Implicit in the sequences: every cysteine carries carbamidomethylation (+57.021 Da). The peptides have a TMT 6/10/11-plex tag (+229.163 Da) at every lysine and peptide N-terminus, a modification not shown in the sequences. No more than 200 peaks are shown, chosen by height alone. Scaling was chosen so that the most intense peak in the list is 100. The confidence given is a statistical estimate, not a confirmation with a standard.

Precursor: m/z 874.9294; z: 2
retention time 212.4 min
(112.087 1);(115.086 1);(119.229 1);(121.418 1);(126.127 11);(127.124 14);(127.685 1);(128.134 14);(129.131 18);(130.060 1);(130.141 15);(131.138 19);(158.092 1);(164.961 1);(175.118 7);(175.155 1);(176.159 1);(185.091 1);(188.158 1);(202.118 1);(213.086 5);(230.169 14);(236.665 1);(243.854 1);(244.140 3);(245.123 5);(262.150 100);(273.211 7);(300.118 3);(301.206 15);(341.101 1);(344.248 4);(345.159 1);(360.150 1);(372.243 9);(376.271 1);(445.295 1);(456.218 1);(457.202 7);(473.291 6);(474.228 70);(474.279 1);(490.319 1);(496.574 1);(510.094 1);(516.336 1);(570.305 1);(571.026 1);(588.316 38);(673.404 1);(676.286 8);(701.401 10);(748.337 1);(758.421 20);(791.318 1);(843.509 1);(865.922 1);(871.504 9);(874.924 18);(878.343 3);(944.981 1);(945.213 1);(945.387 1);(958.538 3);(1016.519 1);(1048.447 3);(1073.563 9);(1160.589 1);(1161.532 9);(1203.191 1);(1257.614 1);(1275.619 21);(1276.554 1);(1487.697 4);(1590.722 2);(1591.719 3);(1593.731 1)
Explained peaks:
112.087 immonium R-17
126.127 reporter ion
127.124 reporter ion
128.134 reporter ion
129.131 reporter ion
130.141 reporter ion
131.138 reporter ion
158.092 y(1)-17
175.118 y(1)
185.091 int(DP-28)
213.086 int(DP)
230.169 cleaved tag
244.140 y(2)-18
245.123 y(2)-17
262.150 y(2)
273.211 a(1)
300.118 int(SDP)
301.206 b(1)
344.248 a(2)
360.150 y(3)-17
372.243 b(2)
445.295 a(3)
456.218 y(4)-18
457.202 y(4)-17
473.291 b(3)
474.228 y(4)
570.305 b(4)-18
588.316 b(4)
673.404 a(5)
676.286 y(6)
701.401 b(5)
758.421 b(6)
791.318 y(7)
843.509 a(7)
865.922 precursor-18^2
871.504 b(7)
874.924 precursor^2
878.343 y(8)
958.538 b(8)
1048.447 y(10)
1073.563 b(9)
1160.589 b(10)
1161.532 y(11)
1257.614 b(11)-18
1275.619 b(11)
1276.554 y(12)
1487.697 b(13)
Sequence: AATDLGISDSDPDSR
Reliability: confident
Modified residues: only the fixed ones
Elemental formula: C68[13C]4H118N19[15N]O30
Theoretical neutral mass: 1747.8427 Da
Matched intensity: 95%
Cleavages seen: 13 of 14
Neutral mass: 1747.844 Da

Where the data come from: The sample was prepared from Chlamydomonas reinhardtii. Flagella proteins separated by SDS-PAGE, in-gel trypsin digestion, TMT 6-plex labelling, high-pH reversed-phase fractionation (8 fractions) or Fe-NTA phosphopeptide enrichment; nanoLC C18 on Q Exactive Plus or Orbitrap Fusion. Conditions of this sample: method: TMT 6-plex, Q Exactive Plus. Protease used: trypsin. The data were collected using HCD fragmentation.